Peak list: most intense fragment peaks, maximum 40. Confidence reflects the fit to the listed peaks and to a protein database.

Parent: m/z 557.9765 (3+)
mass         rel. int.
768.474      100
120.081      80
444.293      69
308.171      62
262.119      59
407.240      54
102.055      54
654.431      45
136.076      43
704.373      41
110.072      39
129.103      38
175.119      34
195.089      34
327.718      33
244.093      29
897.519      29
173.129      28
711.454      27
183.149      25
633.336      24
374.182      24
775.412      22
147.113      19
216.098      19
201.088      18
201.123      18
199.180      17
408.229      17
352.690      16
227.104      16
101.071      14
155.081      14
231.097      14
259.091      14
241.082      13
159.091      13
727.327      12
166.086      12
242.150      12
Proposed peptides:
1. GHIVPEAAEGGPIGLVR 99%
Mods: none
Elemental formula: C74H122N22O22
Precursor mass error: -1.6 ppm
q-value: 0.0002
Measured neutral mass: 1670.908 Da
Peptide ends: one end was not made by the enzyme
Peak assignments: y8 = 768.474; y4 = 444.293; b3 = 308.171; b4 = 407.240; E immonium = 102.055; y6 = 654.431; b7 = 704.373; H immonium = 110.072; y1 = 175.119; b2 = 195.089; y6++ = 327.718; internal EGG = 244.093; y9 = 897.519; y7 = 711.454; b6 = 633.336; b8 = 775.412; internal EA = 201.088; b7++ = 352.690; internal PE = 227.104; internal GP = 155.081

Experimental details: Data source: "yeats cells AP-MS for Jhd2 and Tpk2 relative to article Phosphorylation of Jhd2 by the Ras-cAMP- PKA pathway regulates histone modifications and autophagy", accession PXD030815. The biological material was derived from Saccharomyces cerevisiae. Digestion was done with trypsin. The measurements used Q Exactive HF as the mass spectrometer and HCD for fragmentation.